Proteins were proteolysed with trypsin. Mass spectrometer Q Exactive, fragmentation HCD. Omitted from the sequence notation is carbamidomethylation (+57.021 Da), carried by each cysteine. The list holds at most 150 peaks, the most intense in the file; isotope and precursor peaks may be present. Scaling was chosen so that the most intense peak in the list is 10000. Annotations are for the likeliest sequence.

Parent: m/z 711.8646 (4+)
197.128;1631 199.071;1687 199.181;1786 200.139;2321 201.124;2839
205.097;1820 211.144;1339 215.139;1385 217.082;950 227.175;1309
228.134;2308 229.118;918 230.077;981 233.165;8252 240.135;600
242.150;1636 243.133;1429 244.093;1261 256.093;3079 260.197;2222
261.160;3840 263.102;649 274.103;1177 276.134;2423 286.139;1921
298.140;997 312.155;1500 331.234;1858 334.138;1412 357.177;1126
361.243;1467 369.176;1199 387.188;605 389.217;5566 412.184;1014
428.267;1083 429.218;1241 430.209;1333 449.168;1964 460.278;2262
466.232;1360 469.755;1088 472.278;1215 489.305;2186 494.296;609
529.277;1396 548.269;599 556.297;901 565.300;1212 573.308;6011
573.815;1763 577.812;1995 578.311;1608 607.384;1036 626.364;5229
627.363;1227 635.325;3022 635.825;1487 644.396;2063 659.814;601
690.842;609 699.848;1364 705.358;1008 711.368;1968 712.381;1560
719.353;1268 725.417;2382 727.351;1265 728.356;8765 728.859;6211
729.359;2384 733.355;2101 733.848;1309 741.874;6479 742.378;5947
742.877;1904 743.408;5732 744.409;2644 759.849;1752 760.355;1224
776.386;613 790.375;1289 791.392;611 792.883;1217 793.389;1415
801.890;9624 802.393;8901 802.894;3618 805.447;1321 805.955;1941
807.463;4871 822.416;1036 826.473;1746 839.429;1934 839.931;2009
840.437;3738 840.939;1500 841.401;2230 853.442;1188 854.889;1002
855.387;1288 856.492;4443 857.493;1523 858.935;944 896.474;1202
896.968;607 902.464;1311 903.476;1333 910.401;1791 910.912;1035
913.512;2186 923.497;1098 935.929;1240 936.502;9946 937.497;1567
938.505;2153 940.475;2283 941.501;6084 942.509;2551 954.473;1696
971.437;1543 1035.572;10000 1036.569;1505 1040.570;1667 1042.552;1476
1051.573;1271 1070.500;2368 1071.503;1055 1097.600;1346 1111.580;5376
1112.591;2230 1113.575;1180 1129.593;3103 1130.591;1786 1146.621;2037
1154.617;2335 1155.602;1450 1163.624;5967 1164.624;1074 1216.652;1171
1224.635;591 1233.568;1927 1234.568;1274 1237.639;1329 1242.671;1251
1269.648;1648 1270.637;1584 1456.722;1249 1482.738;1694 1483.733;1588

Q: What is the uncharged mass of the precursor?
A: 2843.429 Da, where the mass equals 4 times (m/z − 1.00728).

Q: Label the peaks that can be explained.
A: 260.20: y2, 361.24: y3, 489.31: y4, 626.36: y5, 725.42: y6, 826.47: y7, 941.50: y8, 1040.57: y9, 1097.60: y10, 1154.62: y11, 577.81: y11²⁺, 1269.65: y12, 635.33: y12²⁺, 699.85: y13²⁺, 728.36: y14²⁺, 801.89: y15²⁺, 428.27: b3, 743.41: b6, 856.49: b7, 913.51: b8, 1042.55: b9, 1129.59: b10, 565.30: b10²⁺, 1242.67: b11, 472.28: y4-NH3, 923.50: y8-H2O, 690.84: y13-H2O²⁺, 719.35: y14-H2O²⁺, 792.88: y15-H2O²⁺, 793.39: y15-NH3²⁺, 896.47: b8-NH3, 1111.58: b10-H2O, 556.30: b10-H2O²⁺, 230.08: internal N(+0.98)GG, 256.09: internal GES-H2O, 274.10: internal GES, 334.14: internal FGE, 387.19: internal LGES, 449.17: internal FGEN(+0.98), 578.31: y11²⁺+i, 627.36: y5+i, 635.83: y12²⁺+i, 728.86: y14²⁺+i, 729.36: y14²⁺+2i, 744.41: b6+i, 802.39: y15²⁺+i, 802.89: y15²⁺+2i, 857.49: b7+i, 942.51: y8+i, 1112.59: b10-H2O+i, 1130.59: b10+i

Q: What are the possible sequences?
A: KWIDTVLGESIFGEN(+0.98)GGVDTVHQTLK (high, 99%)